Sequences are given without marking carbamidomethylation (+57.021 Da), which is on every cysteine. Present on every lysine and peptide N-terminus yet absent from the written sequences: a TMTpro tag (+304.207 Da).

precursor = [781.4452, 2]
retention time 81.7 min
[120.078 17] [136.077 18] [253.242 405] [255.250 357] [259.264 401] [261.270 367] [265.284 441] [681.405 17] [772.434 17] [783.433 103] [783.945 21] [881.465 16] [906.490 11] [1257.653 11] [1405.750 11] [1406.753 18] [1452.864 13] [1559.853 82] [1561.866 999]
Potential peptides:
#1 GFGSEVTEK | about even, 60%
#2 something else | about even, 40%
Observed mass: 1560.876 Da
Peak annotations:
120.078 Imm-F
681.405 y3
772.434 p-H2O++
881.465 b6
1561.866 p

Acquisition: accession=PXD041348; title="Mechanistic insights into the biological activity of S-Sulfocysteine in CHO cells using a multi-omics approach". The origin of the sample is Cricetulus griseus. Experimental condition: run type: fraction series; strain: CHO-K1 GS; material: cells; extract: tryptic peptides, high pH reversed-phase fraction; fraction: fraction 3. Protein cleavage by trypsin. Instrument used: timsTOF Pro.